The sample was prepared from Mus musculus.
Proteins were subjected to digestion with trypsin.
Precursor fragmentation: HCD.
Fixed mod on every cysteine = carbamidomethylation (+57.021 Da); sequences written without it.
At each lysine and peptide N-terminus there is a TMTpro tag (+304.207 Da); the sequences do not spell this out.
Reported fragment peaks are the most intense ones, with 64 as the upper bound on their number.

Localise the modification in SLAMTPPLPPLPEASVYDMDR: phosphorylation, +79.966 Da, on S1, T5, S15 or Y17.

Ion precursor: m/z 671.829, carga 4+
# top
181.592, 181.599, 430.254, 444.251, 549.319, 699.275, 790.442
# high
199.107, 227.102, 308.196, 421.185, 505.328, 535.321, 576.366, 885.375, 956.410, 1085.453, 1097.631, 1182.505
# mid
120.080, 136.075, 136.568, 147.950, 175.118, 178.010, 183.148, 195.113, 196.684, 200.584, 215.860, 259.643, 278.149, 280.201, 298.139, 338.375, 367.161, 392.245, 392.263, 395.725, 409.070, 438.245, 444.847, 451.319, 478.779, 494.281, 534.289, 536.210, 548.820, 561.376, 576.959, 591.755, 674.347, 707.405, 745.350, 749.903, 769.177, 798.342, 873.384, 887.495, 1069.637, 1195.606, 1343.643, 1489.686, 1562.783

Localization to T5 is in line with b2 at 505.328, b3 at 576.366 and b4 at 707.405; localization to S1 is not. What is seen for y7 at 885.375, y8 at 956.410 and y10 at 1182.505 fits T5 and does not fit S15. Supporting ion data: y5 at 699.275, y8 at 956.410 and y10 at 1182.505. Fit: T5, not Y17. It sits on T5: SLAMT[+79.9663]PPLPPLPEASVYDMDR.

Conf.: confident
Ion assignments: 136.075 (imm. Y) | 175.118 (y1) | 195.113 (int. PP) | 199.107 (int. PE-CO) | 227.102 (int. PE) | 298.139 (int. PEA) | 308.196 (int. PPL) | 392.245 (b1) | 421.185 (y3) | 505.328 (b2) | 534.289 (int. PPLPE) | 536.210 (y4) | 576.366 (b3) | 591.755 (y10^2) | 699.275 (y5) | 707.405 (b4) | 745.350 (y13^2) | 790.442 (b5-H3PO4) | 798.342 (y6) | 885.375 (y7) | 887.495 (b6-H3PO4) | 956.410 (y8) | 1085.453 (y9) | 1097.631 (b8-H3PO4) | 1182.505 (y10) | 1195.606 (b8) | 1489.686 (y13)